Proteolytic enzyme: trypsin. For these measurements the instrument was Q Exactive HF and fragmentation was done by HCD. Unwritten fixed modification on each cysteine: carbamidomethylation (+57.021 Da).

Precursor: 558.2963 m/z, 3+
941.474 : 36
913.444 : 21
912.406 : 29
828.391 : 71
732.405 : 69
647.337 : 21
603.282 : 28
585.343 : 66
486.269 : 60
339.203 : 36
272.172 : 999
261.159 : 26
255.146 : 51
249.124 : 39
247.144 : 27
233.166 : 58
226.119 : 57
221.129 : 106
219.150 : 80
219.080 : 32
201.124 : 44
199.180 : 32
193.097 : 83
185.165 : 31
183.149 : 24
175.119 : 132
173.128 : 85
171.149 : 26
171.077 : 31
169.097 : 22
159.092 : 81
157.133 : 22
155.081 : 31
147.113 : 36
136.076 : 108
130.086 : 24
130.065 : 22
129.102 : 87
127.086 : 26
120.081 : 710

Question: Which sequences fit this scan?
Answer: DMDKLPGALFVVDPR (0.99)

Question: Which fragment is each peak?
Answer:
mz,ion
120.081,imm. F
127.086,internal PG-28
155.081,internal PG
175.119,y1
219.080,a2
219.150,internal FV-28
226.119,internal PGA
233.166,internal LF-28
247.144,internal FV
255.146,y2-17
261.159,internal LF
272.172,y2
339.203,internal LPGA
486.269,y4
585.343,y5
603.282,b5
732.405,y6
828.391,b8
941.474,b9

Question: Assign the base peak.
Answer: At m/z 272.172: y2, corresponding to the last 2 residues (PR), charge 1+.

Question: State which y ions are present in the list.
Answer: y1, y2, y4, y5 and y6.